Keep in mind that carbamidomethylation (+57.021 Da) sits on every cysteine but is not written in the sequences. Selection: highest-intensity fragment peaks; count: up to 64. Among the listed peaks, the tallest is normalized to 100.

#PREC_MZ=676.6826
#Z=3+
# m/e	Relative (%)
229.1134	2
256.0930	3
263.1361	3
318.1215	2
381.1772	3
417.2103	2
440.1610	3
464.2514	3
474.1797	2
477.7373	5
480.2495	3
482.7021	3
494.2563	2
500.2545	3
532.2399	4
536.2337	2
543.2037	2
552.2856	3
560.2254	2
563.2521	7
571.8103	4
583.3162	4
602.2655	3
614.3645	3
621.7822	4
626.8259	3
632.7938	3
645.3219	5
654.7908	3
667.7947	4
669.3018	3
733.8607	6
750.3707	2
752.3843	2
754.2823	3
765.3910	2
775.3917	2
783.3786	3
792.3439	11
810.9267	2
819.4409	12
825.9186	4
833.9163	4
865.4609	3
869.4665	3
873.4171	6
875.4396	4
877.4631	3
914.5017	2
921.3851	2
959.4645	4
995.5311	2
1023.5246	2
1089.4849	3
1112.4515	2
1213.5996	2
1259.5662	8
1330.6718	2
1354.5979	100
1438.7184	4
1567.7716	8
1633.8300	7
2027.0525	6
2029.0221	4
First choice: NNHGHIVTVASAAGHTVVPF [75%]
Fragment matches:
ion	m/z
y2	263.1361
b5	560.2254
b8	873.4171
b15^2	733.8607
b16	1567.7716
b17^2	833.9163
b5-17	543.2037
b9-18^2	477.7373

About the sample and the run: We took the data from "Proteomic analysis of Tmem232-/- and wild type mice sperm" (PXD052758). The sample originates from Mus musculus. Recorded for this sample: material: sperm from caudal epididymis; time: 8 weeks old; multiplexed genotypes: Tmem232 knockout and wild type. Digestion of the proteins employed trypsin. Spectrometer: timsTOF Pro. Where isotope peaks gave a fragment's charge, it was converted to its singly charged m/z.